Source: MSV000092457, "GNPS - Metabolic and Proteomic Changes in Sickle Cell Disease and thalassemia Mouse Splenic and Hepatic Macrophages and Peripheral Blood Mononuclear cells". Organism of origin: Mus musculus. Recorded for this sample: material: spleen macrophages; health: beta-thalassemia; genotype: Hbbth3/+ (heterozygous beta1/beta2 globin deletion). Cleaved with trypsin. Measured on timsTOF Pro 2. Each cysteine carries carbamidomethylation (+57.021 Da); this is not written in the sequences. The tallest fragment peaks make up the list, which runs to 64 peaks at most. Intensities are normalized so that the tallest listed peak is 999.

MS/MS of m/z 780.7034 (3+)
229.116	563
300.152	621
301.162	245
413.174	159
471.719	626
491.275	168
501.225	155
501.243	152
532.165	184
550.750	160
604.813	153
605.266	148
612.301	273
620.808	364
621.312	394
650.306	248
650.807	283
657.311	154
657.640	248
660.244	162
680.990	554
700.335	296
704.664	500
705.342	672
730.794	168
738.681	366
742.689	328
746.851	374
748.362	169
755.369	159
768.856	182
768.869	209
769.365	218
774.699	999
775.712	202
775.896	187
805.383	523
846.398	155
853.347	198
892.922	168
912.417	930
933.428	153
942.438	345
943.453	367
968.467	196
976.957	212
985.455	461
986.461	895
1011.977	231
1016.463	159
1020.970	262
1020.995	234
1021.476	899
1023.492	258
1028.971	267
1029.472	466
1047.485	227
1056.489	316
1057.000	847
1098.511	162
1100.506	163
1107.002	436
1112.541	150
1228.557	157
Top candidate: DLAAFDKSHDQAVHTYQEHK - confident
Chemical formula: C102H150N30O34 | Calculated mass: 2339.0931 Da | Precursor mass error: -2.0 ppm | Matched intensity: 46% | Bonds covered: 10 of 19 | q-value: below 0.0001 | Protein match: Leukotriene A-4 hydrolase (Lta4h, P24527) | Location: 574-593
Identified fragments: 805.383 -> y6 | 942.438 -> y7 | 471.719 -> y7^2 | 1112.541 -> y9 | 620.808 -> y10^2 | 746.851 -> y12^2 | 1020.970 -> y17^2 | 1056.489 -> y18^2 | 704.664 -> y18^3 | 229.116 -> b2 | 300.152 -> b3 | 985.455 -> b9 | 1100.506 -> b10 | 550.750 -> b10^2 | 1228.557 -> b11 | 650.306 -> b12^2 | 1028.971 -> b18^2 | 1023.492 -> y8-H2O | 612.301 -> y10-NH3^2 | 976.957 -> y16-NH3^2 | 1011.977 -> y17-H2O^2 | 1047.485 -> y18-H2O^2 | 774.699 -> p-H2O^3 | 501.243 -> int(VHTY) | 621.312 -> y10^2+i | 650.807 -> b12^2+i | 1029.472 -> b18^2+i